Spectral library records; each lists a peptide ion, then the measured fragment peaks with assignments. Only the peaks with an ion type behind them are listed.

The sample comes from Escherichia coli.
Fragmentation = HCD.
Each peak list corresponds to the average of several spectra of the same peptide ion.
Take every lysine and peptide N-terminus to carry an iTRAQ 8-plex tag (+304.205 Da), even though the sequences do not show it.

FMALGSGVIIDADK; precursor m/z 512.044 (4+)
> pic 104.054 / 63 (imm. M)
> pic 244.132 / 9 (internal-SGV)
> pic 301.153 / 24 (internal-GSGV)
> pic 305.211 / 41 (intact tag)
> pic 424.284 / 7 (a1)
> pic 451.319 / 88 (y1)
> pic 452.279 / 100 (b1)
> pic 566.344 / 46 (y2)
> pic 583.322 / 67 (b2)
> pic 626.364 / 7 (a3)
> pic 637.382 / 27 (y3)
> pic 654.359 / 78 (b3)
> pic 752.410 / 36 (y4)
> pic 767.446 / 9 (b4)
> pic 865.489 / 19 (y5)
> pic 968.511 / 28 (b7)
Confidence in the match: very high